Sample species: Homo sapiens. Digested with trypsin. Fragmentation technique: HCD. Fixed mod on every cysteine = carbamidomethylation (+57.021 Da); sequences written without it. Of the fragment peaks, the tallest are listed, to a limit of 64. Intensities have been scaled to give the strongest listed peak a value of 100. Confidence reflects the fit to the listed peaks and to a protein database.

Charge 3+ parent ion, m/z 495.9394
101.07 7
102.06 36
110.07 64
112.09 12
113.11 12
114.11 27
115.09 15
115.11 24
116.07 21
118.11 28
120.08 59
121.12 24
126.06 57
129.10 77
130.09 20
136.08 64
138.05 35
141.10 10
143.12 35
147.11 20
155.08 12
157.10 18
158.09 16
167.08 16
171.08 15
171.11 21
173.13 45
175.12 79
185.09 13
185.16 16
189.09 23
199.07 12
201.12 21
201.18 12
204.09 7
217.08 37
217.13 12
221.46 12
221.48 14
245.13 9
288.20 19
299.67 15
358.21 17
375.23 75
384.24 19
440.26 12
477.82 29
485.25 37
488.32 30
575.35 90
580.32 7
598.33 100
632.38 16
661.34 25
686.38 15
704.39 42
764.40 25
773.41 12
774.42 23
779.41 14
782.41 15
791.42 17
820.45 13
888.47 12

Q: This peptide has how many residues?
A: Residues: 13.

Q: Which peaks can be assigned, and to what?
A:
102.06	immonium E
112.09	immonium R-NH3
158.09	y1-NH3+
175.12	y1+
288.20	y2+
299.67	b5++
358.21	y3-NH3+
375.23	y3+
384.24	b3+
485.25	internal NRVD
488.32	y4+
575.35	y5+
580.32	b5-H2O+
598.33	b5+
686.38	y6-H2O+
704.39	y6+
764.40	b7-H2O+
773.41	y7-H2O+
782.41	b7+
791.42	y7+
888.47	y8+

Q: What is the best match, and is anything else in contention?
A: INRVDPSESLSIR
Estimated probability: 99%

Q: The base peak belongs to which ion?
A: It is b5+ at m/z 598.33: the first 5 residues (INRVD), charge 1+.

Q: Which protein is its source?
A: E3 ubiquitin-protein ligase LNX (LNX1, Q8TBB1), residues 277 to 289.

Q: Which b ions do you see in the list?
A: b3, b5 and b7.

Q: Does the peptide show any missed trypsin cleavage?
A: The count is 1, after R3.